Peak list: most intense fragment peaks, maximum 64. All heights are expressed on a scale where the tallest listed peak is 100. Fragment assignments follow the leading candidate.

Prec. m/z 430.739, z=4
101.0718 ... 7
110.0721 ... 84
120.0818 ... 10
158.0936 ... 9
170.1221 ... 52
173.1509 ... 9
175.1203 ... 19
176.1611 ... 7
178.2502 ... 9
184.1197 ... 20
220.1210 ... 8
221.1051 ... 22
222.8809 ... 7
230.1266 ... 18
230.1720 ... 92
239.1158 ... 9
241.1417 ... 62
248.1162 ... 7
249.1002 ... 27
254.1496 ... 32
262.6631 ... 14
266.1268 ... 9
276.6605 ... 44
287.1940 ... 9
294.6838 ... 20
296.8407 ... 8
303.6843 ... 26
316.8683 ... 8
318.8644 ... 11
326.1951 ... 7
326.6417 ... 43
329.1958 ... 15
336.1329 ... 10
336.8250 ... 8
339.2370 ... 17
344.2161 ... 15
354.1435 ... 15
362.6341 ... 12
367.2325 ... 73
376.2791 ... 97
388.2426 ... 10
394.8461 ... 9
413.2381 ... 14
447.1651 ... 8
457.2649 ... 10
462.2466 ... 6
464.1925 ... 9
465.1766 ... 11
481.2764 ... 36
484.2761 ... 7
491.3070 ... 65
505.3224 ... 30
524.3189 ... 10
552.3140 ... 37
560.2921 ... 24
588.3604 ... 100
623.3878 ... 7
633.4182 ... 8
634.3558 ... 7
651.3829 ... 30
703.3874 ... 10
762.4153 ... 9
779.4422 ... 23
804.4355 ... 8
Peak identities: {"y1": 376.2791, "y2": 491.3070, "y3": 588.3604, "y3^2+": 294.6838, "y4": 703.3874, "y5": 804.4355, "b1": 367.2325, "b1^2+": 184.1197, "b2": 481.2764, "b2^2+": 241.1417, "b3": 552.3140, "b3^2+": 276.6605, "b4": 651.3829, "b4^2+": 326.1951, "b5": 779.4422, "y6-H2O^2+": 462.2466, "b4-NH3": 634.3558, "b5-NH3": 762.4153, "a1": 339.2370, "a3": 524.3189, "a4": 623.3878, "internal HT-H2O": 221.1051, "internal HT": 239.1158, "internal QH": 266.1268, "internal HTD-H2O": 336.1329, "internal HTD": 354.1435, "imm. Q": 101.0718, "imm. H": 110.0721, "tag ion": 230.1720}
Assignment: [TMT6plex]-HNAVQHTDPDK[TMT6plex]
Reliability: almost certain, 99%
Mods: a TMT 6/10/11-plex tag on the N-terminus and a TMT 6/10/11-plex tag on K11
Chemical formula: C68[13C]8H120N20[15N]2O23
Monoisotopic mass: 1718.9106 Da
Intensity explained: 64%
Neutral mass: 1718.927 Da

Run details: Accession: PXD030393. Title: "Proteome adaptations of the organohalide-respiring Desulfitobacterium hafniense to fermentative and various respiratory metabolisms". In terms of species, the sample is from Desulfitobacterium hafniense DCB-2. The sample was digested using trypsin. The measurements used Orbitrap Fusion Lumos as the mass spectrometer and HCD for fragmentation.